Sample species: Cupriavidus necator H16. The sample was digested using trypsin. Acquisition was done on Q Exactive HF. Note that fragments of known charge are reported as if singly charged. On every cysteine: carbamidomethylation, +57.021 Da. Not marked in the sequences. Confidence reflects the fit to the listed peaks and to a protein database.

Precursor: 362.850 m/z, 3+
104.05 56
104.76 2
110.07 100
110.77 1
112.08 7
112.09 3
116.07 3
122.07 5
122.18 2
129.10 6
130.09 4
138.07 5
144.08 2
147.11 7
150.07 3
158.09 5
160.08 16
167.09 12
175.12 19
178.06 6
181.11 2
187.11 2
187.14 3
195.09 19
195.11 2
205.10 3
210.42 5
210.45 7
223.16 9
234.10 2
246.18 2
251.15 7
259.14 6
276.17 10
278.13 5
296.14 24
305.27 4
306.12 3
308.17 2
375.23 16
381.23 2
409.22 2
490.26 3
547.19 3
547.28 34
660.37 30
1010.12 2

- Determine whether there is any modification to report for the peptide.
  No, there is none to report.

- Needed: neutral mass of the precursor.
  Mass (neutral) 1085.528 Da, computed as (m/z − 1.00728) × 3.

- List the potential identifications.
  MTGHLGDVTR
Confidence: secure
Also possible: none

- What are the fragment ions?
  y1 175.12; y2 276.17; y3 375.23; y4 490.26; y5 547.28; y6 660.37; y1-NH3 158.09; y2-NH3 259.14; a2 205.10; internal GH-CO 167.09; internal GH 195.09; internal HL-CO 223.16; internal HL 251.15; internal TGH-H2O 278.13; internal TGH 296.14; internal GHL 308.17; internal TGHL 409.22; M immonium 104.05; H immonium 110.07; R-NH3 immonium 112.09

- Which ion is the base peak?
  m/z 110.07 is identified as H immonium, representing the immonium ion of histidine.

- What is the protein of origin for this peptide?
  Large ribosomal subunit protein uL3 (rplC, Q0K619), residues 164 to 173.